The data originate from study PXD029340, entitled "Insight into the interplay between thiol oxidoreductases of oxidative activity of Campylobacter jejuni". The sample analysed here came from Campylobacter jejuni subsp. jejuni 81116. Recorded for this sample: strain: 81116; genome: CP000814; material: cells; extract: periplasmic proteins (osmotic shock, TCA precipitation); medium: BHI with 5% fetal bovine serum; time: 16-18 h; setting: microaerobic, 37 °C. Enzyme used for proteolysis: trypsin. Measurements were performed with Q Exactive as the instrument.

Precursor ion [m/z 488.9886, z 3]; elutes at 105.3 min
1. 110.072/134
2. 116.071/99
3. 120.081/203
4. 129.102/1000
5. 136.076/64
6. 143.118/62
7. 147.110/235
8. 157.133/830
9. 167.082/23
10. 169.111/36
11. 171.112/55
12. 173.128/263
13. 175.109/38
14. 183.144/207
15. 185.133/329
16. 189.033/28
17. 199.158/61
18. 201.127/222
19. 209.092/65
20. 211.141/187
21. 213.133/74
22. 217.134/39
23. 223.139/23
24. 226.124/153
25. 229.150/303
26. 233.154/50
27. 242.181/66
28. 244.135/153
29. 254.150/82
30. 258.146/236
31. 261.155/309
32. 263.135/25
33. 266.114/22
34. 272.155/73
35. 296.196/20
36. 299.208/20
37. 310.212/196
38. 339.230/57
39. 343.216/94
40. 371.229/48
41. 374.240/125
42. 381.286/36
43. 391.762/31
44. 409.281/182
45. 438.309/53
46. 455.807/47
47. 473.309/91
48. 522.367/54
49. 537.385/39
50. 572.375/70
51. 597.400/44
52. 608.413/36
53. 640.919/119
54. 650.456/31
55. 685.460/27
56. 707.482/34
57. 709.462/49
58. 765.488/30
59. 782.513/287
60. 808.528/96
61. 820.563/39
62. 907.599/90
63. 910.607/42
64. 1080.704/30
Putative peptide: ALSLGLKPIVVINK (high)
Molecular formula: C69H125N17O17 | Monoisotopic mass: 1463.9439 Da | Precursor error: +0.0 ppm | Share of listed intensity explained: 53% | Backbone bonds with an ion: 11 of 13 | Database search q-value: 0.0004 | Protein's organism: Campylobacter jejuni | Order not shown by the fragments: A1-L2, G5-L6
Assignments:
- y1-H2O, 129.102
- a2, 157.133
- y2, 261.155
- y7, 782.513
- int SLG, 258.146
- y1, 147.110
- int PIV, 310.212
- int PIVV, 409.281
- y3, 374.240
- y12²⁺, 640.919
- y4, 473.309
- b3-H2O, 254.150
- y5, 572.375
- int PIVVI, 522.367
- int KPIV, 438.309
- int LSLG, 371.229
- y8²⁺, 455.807
- y11²⁺, 597.400
- y8, 910.607
- y7²⁺, 391.762
- y10, 1080.704
- y7-NH3, 765.488
- y6, 685.460
- int GLK, 299.208